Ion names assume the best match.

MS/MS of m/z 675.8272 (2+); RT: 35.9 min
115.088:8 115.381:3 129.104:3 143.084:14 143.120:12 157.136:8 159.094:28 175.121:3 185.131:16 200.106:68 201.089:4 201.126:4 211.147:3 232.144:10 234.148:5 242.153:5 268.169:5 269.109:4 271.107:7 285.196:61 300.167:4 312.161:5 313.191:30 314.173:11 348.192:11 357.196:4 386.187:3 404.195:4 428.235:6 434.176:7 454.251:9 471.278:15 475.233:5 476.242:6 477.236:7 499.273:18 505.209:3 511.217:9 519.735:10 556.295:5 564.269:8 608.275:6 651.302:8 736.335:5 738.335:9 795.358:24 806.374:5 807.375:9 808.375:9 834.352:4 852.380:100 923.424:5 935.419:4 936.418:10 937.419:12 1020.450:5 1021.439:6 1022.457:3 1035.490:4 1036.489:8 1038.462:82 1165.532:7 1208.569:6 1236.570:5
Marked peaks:
234.148 y2
348.192 y3
477.236 y4
564.269 y5
651.302 y6
738.335 y7
795.358 y8
852.380 y9
1038.462 y10
519.735 y10²⁺
1208.569 y12
143.084 b2
200.106 b3
313.191 b4
499.273 b5
556.295 b6
129.104 y1-H2O
1020.450 y10-H2O
1021.439 y10-NH3
511.217 y10-NH3²⁺
115.088 a2
285.196 a4
471.278 a5
242.153 internal-AGL
357.196 internal-GLW
428.235 internal-AGLW
159.094 Imm-W
Candidate: AAGLWGGSSSENSK (secure)
Chemical formula: C56H87N17O22; Cleavages seen: 11 of 13; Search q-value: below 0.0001; Residues whose order the peaks leave open: S13-K14

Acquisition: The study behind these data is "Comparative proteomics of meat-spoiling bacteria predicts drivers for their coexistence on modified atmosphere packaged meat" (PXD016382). Conditions of this sample: material: bacterial cells; medium: meat simulation medium; time: exponential growth phase. Peptides were produced with trypsin as the protease. The instrument in this experiment was Q Exactive HF-X; ions were fragmented by HCD.